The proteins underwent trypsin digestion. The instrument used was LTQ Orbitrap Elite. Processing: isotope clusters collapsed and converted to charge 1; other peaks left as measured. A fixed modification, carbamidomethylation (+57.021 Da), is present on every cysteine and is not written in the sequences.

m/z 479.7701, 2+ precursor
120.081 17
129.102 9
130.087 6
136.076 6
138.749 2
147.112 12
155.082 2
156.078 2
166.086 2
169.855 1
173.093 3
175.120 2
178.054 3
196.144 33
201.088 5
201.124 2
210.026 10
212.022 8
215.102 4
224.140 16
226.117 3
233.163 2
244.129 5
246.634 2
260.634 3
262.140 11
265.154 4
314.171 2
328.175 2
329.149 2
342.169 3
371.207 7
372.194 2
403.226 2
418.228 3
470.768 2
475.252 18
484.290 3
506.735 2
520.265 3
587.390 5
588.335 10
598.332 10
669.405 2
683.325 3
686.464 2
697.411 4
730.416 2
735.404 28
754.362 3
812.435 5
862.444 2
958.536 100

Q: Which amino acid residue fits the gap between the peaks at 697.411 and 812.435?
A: A difference of 115.024 is observed; it matches aspartate (D), residue mass 115.027.

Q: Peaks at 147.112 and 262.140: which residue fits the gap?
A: A difference of 115.028 is observed; it matches aspartate (D), residue mass 115.027.

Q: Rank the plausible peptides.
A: {"KQNLNVDK": 0.95}

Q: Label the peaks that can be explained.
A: 147.112: y1; 262.140: y2; 475.252: y4; 588.335: y5; 371.207: b3; 484.290: b4; 598.332: b5; 697.411: b6; 812.435: b7; 129.102: y1-H2O; 130.087: y1-NH3; 244.129: y2-H2O; 669.405: a6; 470.768: precursor-H2O^2; 958.536: precursor

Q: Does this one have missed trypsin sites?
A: Missed sites: 1, after K1.

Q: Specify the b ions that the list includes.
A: b3, b4, b5, b6 and b7.

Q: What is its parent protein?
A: Hyaluronan mediated motility receptor (HMMR, O75330), residues 51 to 58.

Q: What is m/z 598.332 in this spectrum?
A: The ion at m/z 598.332 is b5, corresponding to the first 5 residues (KQNLN), charge 1+.